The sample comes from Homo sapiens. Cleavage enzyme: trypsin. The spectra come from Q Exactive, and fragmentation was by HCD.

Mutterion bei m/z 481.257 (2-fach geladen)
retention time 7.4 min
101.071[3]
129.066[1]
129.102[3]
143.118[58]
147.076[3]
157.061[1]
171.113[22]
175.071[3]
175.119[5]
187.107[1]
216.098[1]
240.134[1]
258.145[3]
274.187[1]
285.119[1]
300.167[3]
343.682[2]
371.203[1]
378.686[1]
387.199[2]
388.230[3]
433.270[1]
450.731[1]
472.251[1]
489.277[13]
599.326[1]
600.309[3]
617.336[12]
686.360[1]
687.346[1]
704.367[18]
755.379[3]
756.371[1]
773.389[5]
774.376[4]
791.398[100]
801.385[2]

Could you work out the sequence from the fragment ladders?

The neutral mass of the precursor (m/z 481.257, 2+) is 960.499 Da.

y ions in order from the C-terminus, measured from water plus a proton (19.018):
y1 175.119: +156.101 = R
y2 274.187: +99.068 = V
y3 388.230: +114.043 = N
y4 489.277: +101.047 = T
y5 617.336: +128.059 = Q
y6 704.367: +87.031 = S
y7 791.398: +87.031 = S
Going from the last y ion to the whole peptide (MH+): 170.11 = a gap that fits A + V, or G + L/I (order open)

The b ladder begins at 1.007 (a proton) and is read from the N-terminus:
b2 171.113: +170.106 = a gap that fits A + V, or G + L/I (order open)
b3 258.145: +87.032 = S

Reading, N- to C-terminus: (170.106 Da)SSQTNVR (unresolved stretches are given as masses).

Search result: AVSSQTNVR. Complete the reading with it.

The gap of 170.106 is AV, calculated 170.106.
Whole peptide: calculated 960.499 Da, measured 960.499.

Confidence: 0.99
What each peak is:
ion	m/z
y1	175.119
y2	274.187
y3	388.230
y4	489.277
y5	617.336
y6	704.367
y7	791.398
b2	171.113
b3	258.145
y3-NH3	371.203
y5-H2O	599.326
y5-NH3	600.309
y5-H2O++	300.167
y6-H2O	686.360
y6-NH3	687.346
y6-H2O++	343.682
y7-H2O	773.389
y7-NH3	774.376
y7-H2O++	387.199
b3-H2O	240.134
a2	143.118
precursor-H2O++	472.251
SS-CO internal	147.076
SS-H2O internal	157.061
SS internal	175.071
VS internal	187.107
SQ internal	216.098
imm. Q	101.071